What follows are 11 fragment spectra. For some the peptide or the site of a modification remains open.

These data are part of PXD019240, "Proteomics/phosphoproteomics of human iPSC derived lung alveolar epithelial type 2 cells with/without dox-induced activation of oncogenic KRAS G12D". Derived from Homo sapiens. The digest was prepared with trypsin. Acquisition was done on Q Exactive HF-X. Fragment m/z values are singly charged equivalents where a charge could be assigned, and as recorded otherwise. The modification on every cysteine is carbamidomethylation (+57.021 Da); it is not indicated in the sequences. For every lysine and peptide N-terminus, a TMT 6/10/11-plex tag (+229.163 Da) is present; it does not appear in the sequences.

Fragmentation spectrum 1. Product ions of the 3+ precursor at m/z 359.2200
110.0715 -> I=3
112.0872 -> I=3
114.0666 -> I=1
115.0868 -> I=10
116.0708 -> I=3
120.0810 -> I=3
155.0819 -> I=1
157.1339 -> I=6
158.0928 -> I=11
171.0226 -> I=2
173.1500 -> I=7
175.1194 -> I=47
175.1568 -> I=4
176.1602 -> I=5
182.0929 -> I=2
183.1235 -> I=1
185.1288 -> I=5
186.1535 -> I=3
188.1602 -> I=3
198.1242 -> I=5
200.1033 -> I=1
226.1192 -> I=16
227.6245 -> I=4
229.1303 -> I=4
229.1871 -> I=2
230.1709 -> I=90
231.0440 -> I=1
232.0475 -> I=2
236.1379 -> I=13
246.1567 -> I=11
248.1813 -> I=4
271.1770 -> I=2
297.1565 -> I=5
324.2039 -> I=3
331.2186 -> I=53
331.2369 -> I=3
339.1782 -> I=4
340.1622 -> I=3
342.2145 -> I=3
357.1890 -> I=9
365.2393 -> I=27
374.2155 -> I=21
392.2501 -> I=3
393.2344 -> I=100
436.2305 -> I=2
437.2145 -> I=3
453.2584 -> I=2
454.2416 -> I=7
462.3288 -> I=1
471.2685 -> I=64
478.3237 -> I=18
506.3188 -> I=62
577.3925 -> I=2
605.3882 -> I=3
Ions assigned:
y1: 175.12
y2: 246.16
y3: 374.22
y4: 471.27
y4^2: 236.14
y6^2: 342.21
b1: 393.23
b2: 506.32
b3: 605.39
y1-NH3: 158.09
y2-NH3: 229.13
y3-NH3: 357.19
y4-H2O: 453.26
y4-NH3: 454.24
y4-NH3^2: 227.62
a1: 365.24
a2: 478.32
a3: 577.39
int. PQ-CO: 198.12
int. QA: 200.10
int. PQ: 226.12
int. PQA: 297.16
immonium R-NH3: 112.09
whole tag: 230.17
Peptide: YLVPQAR [90%]
Matched intensity: 78%
Cleavages seen: 6 of 6
Species: Homo sapiens
Neutral mass: 1074.638 Da

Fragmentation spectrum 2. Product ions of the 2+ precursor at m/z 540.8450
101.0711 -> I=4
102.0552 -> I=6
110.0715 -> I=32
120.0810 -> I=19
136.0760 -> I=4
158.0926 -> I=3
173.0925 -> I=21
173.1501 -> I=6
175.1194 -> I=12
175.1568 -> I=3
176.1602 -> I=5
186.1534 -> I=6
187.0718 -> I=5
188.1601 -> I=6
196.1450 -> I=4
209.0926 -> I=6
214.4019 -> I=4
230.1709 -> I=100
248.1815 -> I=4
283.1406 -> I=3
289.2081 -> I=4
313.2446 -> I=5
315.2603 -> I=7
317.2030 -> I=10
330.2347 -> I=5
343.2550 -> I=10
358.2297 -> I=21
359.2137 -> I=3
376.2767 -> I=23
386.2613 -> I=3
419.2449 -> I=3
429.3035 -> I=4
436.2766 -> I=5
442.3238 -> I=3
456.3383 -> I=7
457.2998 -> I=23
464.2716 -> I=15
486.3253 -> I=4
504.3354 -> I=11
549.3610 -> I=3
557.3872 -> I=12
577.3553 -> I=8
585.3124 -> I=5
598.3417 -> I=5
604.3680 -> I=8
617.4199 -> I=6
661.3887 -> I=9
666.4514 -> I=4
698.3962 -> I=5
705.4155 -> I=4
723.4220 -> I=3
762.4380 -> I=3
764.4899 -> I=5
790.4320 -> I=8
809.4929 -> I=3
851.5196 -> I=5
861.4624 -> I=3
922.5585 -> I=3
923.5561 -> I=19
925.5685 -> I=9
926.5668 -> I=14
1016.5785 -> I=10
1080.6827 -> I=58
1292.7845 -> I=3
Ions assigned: nothing assigned
Peptide: unknown
Neutral mass: 1079.675 Da

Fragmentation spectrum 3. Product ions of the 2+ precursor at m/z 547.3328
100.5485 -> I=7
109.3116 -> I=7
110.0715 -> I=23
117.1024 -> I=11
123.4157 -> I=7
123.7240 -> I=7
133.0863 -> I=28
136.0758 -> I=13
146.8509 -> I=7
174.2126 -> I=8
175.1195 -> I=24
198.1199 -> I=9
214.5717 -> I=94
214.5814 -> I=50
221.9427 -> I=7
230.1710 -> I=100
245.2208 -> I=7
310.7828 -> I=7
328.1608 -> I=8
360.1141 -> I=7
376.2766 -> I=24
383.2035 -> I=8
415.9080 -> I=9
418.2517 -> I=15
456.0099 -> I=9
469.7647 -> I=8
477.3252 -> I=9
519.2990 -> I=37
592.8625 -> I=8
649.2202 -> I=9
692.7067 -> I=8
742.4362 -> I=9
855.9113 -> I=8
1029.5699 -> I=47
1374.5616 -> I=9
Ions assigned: nothing assigned
Peptide: unidentified
Neutral mass: 1092.651 Da

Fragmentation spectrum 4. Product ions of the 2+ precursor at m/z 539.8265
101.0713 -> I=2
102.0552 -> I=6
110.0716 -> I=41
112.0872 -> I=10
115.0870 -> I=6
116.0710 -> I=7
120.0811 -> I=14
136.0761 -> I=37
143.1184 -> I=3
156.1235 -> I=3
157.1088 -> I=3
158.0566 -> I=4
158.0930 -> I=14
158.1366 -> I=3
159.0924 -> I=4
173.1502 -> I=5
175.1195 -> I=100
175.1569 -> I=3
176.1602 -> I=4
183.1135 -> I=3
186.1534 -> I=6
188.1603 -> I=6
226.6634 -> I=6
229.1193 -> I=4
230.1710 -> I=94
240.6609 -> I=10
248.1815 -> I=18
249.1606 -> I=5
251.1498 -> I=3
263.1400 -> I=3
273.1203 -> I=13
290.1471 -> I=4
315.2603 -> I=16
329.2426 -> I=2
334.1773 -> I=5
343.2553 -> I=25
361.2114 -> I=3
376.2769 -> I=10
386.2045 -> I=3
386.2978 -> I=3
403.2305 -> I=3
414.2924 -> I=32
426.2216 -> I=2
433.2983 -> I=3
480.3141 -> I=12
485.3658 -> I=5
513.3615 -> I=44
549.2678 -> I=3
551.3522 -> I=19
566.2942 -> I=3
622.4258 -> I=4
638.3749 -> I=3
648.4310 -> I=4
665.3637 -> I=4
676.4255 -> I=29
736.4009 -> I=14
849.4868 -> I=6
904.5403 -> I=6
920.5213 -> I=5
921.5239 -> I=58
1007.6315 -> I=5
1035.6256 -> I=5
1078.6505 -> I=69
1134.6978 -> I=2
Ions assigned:
y1: 175.12
y2: 290.15
y3: 403.23
y4: 566.29
y5: 665.36
y6: 736.40
b1: 343.26
b2: 414.29
b3: 513.36
b4: 676.43
b6: 904.54
y1-H2O: 157.11
y1-NH3: 158.09
y2-NH3: 273.12
y3-NH3: 386.20
y4-NH3: 549.27
a1: 315.26
a2: 386.30
a3: 485.37
a4: 648.43
prec: 1078.65
int. ID: 229.12
int. VY: 263.14
int. AVY: 334.18
immonium R-NH3: 112.09
immonium Y: 136.08
whole tag: 230.17
Peptide: LAVYIDR [90%]
Matched intensity: 65%
Cleavages seen: 6 of 6
Species: Homo sapiens
Neutral mass: 1077.638 Da

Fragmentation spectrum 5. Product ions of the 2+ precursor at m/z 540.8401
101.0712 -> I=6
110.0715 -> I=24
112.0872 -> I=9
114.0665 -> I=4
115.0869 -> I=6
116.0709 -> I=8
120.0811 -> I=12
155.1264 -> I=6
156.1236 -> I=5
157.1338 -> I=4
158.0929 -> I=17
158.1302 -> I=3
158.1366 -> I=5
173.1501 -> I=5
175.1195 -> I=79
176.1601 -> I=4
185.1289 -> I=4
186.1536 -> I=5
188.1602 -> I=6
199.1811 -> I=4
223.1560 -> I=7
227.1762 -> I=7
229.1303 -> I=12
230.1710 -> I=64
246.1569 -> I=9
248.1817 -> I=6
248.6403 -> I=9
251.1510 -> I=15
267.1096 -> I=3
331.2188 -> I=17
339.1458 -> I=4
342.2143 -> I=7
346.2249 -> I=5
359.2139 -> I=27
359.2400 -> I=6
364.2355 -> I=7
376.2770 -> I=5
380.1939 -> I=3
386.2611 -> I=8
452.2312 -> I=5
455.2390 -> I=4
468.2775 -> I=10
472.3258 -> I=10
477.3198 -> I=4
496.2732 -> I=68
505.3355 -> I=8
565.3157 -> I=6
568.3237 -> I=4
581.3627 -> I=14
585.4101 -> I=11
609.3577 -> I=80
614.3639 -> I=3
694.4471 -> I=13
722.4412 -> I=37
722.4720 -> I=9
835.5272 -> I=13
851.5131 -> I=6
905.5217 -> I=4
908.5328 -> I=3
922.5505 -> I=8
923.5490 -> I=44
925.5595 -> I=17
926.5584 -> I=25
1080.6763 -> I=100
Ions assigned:
y1: 175.12
y2: 246.16
y3: 359.24
y4: 472.33
y5: 585.41
y6: 722.47
b1: 359.21
b2: 496.27
b3: 609.36
b4: 722.44
b5: 835.53
y1-NH3: 158.09
y2-NH3: 229.13
y3-NH3: 342.21
a1: 331.22
a2: 468.28
a3: 581.36
a4: 694.45
prec: 1080.68
int. LA-CO: 157.13
int. LA: 185.13
int. LL-CO: 199.18
int. HL-CO: 223.16
int. LL: 227.18
int. HL: 251.15
int. HLL: 364.24
int. HLLL: 477.32
immonium H: 110.07
immonium R-NH3: 112.09
whole tag: 230.17
Peptide: EHLLLAR [85%] or something unlisted [15%]
Matched intensity: 73%
Cleavages seen: 6 of 6
Species: Homo sapiens
Neutral mass: 1079.666 Da

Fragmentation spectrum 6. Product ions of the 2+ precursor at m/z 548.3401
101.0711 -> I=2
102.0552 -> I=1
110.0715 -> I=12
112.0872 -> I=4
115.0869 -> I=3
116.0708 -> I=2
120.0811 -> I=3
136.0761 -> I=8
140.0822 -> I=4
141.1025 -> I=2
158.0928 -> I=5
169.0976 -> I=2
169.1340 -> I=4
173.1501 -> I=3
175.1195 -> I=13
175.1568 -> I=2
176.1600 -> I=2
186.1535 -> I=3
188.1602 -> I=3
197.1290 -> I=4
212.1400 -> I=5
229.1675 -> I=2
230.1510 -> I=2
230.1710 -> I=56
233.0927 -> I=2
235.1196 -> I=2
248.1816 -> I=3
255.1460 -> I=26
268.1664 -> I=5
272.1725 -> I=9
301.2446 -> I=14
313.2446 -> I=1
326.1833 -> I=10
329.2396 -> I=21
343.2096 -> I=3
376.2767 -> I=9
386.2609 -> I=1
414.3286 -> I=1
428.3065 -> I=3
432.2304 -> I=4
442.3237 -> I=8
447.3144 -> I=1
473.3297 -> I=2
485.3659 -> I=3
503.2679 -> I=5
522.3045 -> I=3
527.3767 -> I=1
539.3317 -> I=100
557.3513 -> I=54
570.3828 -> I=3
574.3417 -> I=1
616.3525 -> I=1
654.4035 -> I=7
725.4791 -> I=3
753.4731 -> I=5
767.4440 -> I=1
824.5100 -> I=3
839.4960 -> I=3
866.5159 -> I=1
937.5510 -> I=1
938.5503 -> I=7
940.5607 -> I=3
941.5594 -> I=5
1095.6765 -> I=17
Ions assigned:
y1: 175.12
y2: 272.17
y3: 343.21
y5: 539.33
y7: 767.44
b1: 329.24
b2: 442.32
b3: 557.35
b4: 654.40
b5: 753.47
b6: 824.51
y1-NH3: 158.09
y2-NH3: 255.15
y3-NH3: 326.18
y5-NH3: 522.30
a1: 301.24
a2: 414.33
a5: 725.48
prec: 1095.68
int. AP-CO: 141.10
int. AP: 169.10
int. PV-CO: 169.13
int. PV: 197.13
int. PVA: 268.17
immonium R-NH3: 112.09
whole tag: 230.17
Peptide: VIDPVAPR [90%]
Matched intensity: 76%
Cleavages seen: 7 of 7
Species: Homo sapiens
Neutral mass: 1094.666 Da

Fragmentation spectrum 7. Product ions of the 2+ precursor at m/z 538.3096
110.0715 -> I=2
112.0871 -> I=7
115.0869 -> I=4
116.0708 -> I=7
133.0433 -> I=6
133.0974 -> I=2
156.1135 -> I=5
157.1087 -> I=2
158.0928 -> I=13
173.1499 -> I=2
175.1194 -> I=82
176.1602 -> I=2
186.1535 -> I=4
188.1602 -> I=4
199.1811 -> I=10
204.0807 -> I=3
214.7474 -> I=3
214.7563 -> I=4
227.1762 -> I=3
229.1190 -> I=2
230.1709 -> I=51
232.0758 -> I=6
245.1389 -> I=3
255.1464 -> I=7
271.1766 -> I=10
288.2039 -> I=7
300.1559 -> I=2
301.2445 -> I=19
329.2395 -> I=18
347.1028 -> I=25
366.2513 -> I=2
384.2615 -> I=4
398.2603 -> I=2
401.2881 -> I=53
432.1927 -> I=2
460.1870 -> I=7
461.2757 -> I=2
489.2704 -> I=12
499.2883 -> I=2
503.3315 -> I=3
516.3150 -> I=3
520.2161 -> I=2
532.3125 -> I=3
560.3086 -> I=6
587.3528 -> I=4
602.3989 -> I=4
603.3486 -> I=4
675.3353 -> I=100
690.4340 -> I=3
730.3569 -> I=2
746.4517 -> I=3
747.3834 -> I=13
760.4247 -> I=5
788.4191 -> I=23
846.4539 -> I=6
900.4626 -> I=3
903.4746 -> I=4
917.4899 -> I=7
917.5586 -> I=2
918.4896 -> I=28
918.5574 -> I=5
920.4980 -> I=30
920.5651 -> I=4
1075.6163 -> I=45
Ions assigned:
y1: 175.12
y2: 288.20
y3: 401.29
y4: 516.32
y5: 587.35
y6: 747.38
b1: 329.24
b2: 489.27
b3: 560.31
b4: 675.34
b5: 788.42
y1-H2O: 157.11
y1-NH3: 158.09
y2-NH3: 271.18
y3-NH3: 384.26
y4-NH3: 499.29
y6-NH3: 730.36
a1: 301.24
a2: 461.28
a3: 532.31
a5: 760.42
prec: 1075.62
int. LI-CO: 199.18
int. CA-CO: 204.08
int. LI: 227.18
int. DL: 229.12
int. CA: 232.08
int. ADL: 300.16
int. CAD: 347.10
int. CADL: 460.19
immonium R-NH3: 112.09
immonium C(cam): 133.04
whole tag: 230.17
Peptide: VCADLIR [90%]
Matched intensity: 77%
Cleavages seen: 6 of 6
Species: Homo sapiens
Neutral mass: 1074.605 Da

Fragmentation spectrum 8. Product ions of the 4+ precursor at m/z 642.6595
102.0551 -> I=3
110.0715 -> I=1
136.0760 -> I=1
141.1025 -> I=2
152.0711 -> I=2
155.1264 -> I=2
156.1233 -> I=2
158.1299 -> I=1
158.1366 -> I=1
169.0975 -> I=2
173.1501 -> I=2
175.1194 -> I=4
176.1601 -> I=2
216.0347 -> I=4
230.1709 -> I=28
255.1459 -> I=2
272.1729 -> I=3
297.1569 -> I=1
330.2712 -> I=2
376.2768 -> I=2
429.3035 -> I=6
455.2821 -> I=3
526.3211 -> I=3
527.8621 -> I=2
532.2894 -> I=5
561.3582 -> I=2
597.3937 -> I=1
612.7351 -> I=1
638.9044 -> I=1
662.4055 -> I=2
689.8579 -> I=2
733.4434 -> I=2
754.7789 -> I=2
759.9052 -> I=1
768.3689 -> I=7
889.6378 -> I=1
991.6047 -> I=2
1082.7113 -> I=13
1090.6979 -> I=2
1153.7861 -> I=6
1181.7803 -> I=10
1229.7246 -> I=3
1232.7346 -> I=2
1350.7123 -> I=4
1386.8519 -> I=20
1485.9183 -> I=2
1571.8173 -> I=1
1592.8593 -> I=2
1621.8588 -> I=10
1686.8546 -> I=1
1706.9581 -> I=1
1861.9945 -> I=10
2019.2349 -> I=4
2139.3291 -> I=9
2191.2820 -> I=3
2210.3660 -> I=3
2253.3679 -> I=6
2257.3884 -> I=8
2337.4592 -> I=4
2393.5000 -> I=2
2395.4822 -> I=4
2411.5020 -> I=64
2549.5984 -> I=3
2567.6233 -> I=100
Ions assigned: nothing assigned
Peptide: unassigned
Neutral mass: 2566.609 Da

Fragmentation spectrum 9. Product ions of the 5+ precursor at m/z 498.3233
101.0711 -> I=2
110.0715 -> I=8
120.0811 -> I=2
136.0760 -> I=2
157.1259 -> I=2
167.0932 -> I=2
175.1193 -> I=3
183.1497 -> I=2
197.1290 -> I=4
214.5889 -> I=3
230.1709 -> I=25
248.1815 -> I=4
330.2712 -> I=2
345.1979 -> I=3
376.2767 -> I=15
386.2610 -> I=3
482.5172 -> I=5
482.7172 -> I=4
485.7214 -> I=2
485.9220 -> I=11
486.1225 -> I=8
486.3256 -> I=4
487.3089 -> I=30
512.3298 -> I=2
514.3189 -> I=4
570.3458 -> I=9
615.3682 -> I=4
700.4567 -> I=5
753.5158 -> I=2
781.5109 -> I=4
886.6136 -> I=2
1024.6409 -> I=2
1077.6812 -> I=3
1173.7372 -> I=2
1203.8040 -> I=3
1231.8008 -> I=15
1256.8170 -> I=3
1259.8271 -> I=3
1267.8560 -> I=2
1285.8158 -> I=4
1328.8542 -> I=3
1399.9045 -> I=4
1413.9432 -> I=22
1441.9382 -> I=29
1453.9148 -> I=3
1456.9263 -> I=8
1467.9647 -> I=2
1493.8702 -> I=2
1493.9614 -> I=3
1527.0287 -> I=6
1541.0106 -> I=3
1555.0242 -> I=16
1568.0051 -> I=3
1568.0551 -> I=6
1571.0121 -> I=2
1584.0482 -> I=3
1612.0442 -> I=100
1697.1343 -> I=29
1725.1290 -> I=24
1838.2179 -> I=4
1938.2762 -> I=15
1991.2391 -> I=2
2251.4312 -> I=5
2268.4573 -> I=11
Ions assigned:
y1: 376.28
b10: 1527.03
b11: 1584.05
b12: 1697.13
immonium F: 120.08
whole tag: 230.17
Peptide: LKLVPLGVFTGLSNLTK [35%] or something unlisted [65%]
Neutral mass: 2486.580 Da

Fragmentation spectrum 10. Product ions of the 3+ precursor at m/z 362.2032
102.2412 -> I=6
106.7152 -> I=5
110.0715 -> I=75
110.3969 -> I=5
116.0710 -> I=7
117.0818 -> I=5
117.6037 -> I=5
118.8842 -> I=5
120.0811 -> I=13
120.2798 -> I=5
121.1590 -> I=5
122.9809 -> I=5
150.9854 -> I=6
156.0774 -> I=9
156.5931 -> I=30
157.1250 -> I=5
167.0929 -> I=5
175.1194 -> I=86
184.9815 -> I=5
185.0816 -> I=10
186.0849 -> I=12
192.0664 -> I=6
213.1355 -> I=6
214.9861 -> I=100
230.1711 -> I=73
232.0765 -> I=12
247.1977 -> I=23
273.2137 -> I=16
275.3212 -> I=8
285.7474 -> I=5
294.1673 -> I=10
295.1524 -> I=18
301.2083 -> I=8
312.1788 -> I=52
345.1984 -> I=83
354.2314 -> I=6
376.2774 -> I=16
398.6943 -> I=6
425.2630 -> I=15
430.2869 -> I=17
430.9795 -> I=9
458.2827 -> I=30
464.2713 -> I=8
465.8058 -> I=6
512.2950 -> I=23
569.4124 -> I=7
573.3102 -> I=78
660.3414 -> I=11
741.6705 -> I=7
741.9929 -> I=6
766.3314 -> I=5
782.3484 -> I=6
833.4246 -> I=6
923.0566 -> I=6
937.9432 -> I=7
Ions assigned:
y1: 175.12
y2: 312.18
y2^2: 156.59
y3: 425.26
y3^2: 213.14
y4: 512.30
b1: 345.20
b2: 458.28
b3: 573.31
b4: 660.34
y2-H2O: 294.17
y2-NH3: 295.15
a2: 430.29
immonium H: 110.07
whole tag: 230.17
Peptide: DLDSLHR [80%] or something unlisted [20%]
Neutral mass: 1083.588 Da

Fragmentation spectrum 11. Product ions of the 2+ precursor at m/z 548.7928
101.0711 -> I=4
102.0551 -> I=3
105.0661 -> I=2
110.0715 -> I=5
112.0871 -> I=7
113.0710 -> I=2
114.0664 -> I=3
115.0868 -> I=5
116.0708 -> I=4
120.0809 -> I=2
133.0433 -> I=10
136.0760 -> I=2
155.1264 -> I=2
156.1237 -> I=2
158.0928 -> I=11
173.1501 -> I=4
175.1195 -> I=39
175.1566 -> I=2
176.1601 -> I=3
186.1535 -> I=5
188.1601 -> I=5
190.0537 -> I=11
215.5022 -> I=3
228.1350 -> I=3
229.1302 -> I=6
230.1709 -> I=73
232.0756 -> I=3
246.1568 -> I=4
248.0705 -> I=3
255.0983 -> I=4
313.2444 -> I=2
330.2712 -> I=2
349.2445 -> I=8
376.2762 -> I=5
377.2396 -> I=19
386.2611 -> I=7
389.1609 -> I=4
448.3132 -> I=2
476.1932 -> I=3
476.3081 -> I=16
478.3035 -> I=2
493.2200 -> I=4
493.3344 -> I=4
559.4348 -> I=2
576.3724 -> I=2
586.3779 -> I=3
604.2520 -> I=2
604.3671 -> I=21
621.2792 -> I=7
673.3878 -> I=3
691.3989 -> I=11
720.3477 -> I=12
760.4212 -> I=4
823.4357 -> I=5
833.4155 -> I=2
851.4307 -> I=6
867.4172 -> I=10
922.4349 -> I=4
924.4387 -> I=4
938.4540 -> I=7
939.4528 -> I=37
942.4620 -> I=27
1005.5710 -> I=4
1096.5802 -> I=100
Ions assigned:
y1: 175.12
y2: 246.16
y4: 493.22
y5: 621.28
y6: 720.35
b1: 377.24
b2: 476.31
b3: 604.37
b4: 691.40
b5: 851.43
y1-NH3: 158.09
y2-NH3: 229.13
y3-NH3: 389.16
y4-NH3: 476.19
y5-NH3: 604.25
b4-H2O: 673.39
b5-H2O: 833.42
a1: 349.24
a2: 448.31
a3: 576.37
a5: 823.44
prec: 1096.58
immonium Q: 101.07
immonium R-NH3: 112.09
immonium F: 120.08
immonium C(cam): 133.04
whole tag: 230.17
Peptide: FVQSCAR [90%]
Matched intensity: 66%
Cleavages seen: 6 of 6
Species: Homo sapiens
Neutral mass: 1095.571 Da